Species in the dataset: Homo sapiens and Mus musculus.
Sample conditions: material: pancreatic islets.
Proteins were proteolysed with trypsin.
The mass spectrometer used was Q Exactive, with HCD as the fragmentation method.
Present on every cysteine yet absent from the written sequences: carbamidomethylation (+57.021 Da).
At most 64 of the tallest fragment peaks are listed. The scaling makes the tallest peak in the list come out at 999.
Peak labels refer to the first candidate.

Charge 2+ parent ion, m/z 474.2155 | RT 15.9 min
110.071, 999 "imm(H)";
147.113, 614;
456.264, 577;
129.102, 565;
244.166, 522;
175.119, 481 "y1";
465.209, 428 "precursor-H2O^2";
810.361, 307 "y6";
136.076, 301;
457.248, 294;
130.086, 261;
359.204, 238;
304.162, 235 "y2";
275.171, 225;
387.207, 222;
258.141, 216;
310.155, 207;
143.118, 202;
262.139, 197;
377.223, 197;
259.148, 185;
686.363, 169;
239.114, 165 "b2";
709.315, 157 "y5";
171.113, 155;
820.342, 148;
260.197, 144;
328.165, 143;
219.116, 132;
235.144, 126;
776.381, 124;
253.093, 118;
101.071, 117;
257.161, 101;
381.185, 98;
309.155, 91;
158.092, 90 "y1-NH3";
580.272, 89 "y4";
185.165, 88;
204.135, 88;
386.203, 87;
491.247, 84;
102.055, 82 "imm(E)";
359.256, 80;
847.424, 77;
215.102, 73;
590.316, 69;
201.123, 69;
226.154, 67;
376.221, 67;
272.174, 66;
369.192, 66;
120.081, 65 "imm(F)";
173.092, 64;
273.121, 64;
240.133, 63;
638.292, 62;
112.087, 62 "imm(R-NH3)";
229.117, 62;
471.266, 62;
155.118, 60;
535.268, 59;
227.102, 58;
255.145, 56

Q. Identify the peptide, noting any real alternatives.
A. HTEFEER
Match probability: 0.98

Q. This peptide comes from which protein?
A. Cadherin-17 (CDH17, Q12864, Homo sapiens), residues 732 to 738.

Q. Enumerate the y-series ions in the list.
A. y1, y2, y4, y5 and y6.

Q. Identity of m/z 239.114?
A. At m/z 239.114: b2, corresponding to the first 2 residues (HT), charge 1+.